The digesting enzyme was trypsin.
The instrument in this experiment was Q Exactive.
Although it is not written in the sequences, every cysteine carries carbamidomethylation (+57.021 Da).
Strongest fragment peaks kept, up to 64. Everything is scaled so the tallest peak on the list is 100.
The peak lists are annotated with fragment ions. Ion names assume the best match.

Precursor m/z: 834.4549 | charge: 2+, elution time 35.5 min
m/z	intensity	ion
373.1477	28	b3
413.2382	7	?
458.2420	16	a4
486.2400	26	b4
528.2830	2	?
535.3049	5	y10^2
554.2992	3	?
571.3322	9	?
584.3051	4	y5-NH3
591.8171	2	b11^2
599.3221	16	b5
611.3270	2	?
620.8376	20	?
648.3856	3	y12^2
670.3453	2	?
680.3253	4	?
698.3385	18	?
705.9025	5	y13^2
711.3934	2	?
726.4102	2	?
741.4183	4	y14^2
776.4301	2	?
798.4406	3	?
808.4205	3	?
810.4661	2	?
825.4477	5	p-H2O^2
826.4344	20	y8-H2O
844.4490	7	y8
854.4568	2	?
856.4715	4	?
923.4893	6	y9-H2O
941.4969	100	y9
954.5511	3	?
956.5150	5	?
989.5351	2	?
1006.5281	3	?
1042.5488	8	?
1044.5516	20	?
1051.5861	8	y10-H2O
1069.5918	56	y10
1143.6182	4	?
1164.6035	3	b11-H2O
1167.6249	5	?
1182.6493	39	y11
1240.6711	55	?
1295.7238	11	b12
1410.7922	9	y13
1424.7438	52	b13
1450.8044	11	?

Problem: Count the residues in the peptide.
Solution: Number of residues: 15.

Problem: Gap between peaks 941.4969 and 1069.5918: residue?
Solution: Gap of 128.0949 observed, consistent with residue mass 128.0950 for lysine (K).

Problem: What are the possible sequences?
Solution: WADLIKPGSVDIEPK (99%)

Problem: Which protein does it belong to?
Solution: Photosystem I chlorophyll a/b-binding protein 6, chloroplastic (LHCA6, Q8LCQ4), residues 169 to 183 (shared; other genes: 1).

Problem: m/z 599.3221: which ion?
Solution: mz=599.3221; ion=b5; description=the first 5 residues (WADLI), charge 1+

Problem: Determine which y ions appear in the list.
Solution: y8, y9, y10, y11, y12, y13 and y14.

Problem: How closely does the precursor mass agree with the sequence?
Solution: Against the calculated m/z of 834.4538, the error is +1.3 ppm.